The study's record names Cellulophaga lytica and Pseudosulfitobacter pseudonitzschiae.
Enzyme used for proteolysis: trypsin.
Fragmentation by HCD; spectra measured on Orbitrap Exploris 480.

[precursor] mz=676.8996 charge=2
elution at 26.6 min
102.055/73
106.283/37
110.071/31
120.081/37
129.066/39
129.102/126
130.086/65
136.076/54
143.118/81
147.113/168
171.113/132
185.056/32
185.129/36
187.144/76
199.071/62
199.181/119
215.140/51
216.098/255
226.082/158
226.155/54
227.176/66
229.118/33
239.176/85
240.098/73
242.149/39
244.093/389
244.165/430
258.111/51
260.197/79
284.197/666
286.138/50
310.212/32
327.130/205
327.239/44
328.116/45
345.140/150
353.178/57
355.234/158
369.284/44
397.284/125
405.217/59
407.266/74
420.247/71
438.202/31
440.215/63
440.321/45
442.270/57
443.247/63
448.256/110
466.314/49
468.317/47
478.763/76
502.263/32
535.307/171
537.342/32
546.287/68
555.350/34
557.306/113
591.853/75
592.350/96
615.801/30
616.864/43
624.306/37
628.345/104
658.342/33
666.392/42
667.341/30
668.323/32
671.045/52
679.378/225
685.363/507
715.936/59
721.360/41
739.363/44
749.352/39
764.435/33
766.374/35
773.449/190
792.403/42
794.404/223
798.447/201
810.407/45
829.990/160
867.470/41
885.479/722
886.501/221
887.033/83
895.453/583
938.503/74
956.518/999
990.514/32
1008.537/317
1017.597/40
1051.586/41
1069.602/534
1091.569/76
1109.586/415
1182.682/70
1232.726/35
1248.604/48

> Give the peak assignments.
110.071 imm(H), 129.066 int(GA), 129.102 y1-18, 130.086 y1-17, 143.118 a2, 147.113 y1, 171.113 b2, 185.129 int(IA), 199.181 int(LI-28), 227.176 int(LI), 242.149 int(IGA), 284.197 b3, 369.284 a4, 397.284 b4, 420.247 y4, 440.321 a5, 443.247 y9(2+), 468.317 b5, 478.763 y10(2+), 535.307 y11(2+), 537.342 b6-18, 555.350 b6, 557.306 y5, 591.853 y12(2+), 628.345 y6, 685.363 y7, 798.447 y8, 867.470 y9-18, 885.479 y9, 938.503 y10-18, 956.518 y10, 1051.586 y11-18, 1069.602 y11, 1182.682 y12

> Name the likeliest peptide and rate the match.
GLIIASIGAHSSVK (almost certain)
Another precursor seems to contribute: NETLTDSGQFLK/2 at m/z 676.84, with 244.093 b2, 260.197 y2, 345.140 b3, 407.266 y3, 592.350 y5, 679.378 y6, 794.404 y7, 895.453 y8, 1008.537 y9, 1109.586 y10